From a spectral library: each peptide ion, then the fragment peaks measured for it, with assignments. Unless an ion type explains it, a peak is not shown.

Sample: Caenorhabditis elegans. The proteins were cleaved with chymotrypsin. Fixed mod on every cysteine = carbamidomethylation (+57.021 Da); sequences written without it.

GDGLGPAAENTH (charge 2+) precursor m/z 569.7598
<pre>
110.07 [10] imm(H)
127.09 [11] GP-CO internal
141.10 [6] PA-CO internal
143.12 [21] GL-CO internal
155.08 [13] GP internal
156.08 [45] y1
169.10 [9] PA internal
171.11 [11] GL internal
173.06 [25] b2
212.07 [6] b3-H2O
226.12 [15] GPA internal
230.08 [69] b3
239.11 [8] y2-H2O
240.13 [16] PAA internal
257.12 [22] y2
297.16 [68] GPAA internal
353.16 [6] y3-H2O
369.18 [12] PAAE internal
382.17 [6] b5-H2O
482.20 [13] y4-H2O
500.21 [23] y4
553.24 [8] y5-H2O
584.27 [7] PAAENT internal
642.28 [43] y6
721.33 [7] y7-H2O
739.34 [100] y7
778.35 [19] y8-H2O
796.36 [84] y8
</pre>
Posterior probability: 99%